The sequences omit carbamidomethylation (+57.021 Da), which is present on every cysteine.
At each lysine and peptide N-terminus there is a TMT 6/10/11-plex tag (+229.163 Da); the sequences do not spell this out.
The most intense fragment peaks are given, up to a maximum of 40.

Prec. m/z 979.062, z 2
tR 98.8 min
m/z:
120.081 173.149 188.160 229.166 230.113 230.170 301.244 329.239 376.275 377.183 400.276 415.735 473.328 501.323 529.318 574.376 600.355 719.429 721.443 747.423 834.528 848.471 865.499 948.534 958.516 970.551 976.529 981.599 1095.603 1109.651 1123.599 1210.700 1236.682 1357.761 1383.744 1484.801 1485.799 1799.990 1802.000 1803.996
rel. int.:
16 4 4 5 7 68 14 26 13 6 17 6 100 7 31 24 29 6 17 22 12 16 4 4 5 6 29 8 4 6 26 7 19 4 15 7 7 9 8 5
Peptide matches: {"VAEAFTQFLFTPK": "99%"}
Modified residues: only the fixed ones
Matched intensity: 93%
Bond coverage: 12 of 12
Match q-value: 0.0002
Peak labels:
mz,ion
120.081,immonium F
230.113,int(TQ)
230.170,intact tag
301.244,a1
329.239,b1
376.275,y1
377.183,int(FTQ)
400.276,b2
473.328,y2
501.323,a3
529.318,b3
574.376,y3
600.355,b4
719.429,a5
721.443,y4
747.423,b5
834.528,y5
848.471,b6
948.534,a7
958.516,b7-H2O
970.551,precursor-NH3^2+
976.529,b7
981.599,y6
1095.603,a8
1109.651,y7
1123.599,b8
1210.700,y8
1236.682,b9
1357.761,y9
1383.744,b10
1484.801,b11
1485.799,b11 M+1

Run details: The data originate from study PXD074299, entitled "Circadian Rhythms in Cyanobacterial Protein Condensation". The sample is from Synechococcus elongatus PCC 7942 = FACHB-805. Conditions of this sample: strain: PCC 7942; time: dusk; extract: insoluble pellet fraction. The sample was digested using trypsin. Fragmentation was carried out by HCD, with Orbitrap Fusion Lumos as the instrument.